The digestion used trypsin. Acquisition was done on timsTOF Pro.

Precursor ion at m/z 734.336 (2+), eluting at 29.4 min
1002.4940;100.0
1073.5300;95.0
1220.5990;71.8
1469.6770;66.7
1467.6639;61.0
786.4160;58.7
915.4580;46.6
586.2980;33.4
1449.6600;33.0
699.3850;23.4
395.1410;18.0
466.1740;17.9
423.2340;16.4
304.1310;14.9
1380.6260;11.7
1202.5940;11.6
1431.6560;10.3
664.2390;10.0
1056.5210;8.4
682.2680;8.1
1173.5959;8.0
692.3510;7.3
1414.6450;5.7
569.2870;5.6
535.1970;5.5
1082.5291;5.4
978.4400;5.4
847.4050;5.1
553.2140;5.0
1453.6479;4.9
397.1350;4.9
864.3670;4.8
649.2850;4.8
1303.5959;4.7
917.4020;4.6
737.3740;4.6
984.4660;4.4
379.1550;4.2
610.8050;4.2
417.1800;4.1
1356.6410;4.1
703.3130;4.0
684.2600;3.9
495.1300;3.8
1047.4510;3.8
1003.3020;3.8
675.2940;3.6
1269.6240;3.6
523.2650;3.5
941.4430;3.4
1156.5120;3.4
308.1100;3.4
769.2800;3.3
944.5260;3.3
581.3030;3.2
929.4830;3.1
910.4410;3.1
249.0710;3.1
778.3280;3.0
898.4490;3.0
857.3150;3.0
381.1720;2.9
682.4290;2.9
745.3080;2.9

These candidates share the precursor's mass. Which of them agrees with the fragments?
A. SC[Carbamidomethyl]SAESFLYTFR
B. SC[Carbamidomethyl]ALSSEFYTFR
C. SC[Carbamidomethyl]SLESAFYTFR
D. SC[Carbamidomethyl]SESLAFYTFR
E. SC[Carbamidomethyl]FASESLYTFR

Answer: E

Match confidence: 0.99
Identified fragments: y8 1002.4940, y9 1073.5300, y10 1220.5990, p 1467.6639, y6 786.4160, y7 915.4580, y4 586.2980, y5 699.3850, b3 395.1410, b4 466.1740, y3 423.2340, y11 1380.6260, y10-18 1202.5940, b6-18 664.2390, b5-18 535.1970, b5 553.2140, b8-18 864.3670, y8-18 984.4660, y10^2 610.8050, int. C[Carbamidomethyl]F 308.1100, b7 769.2800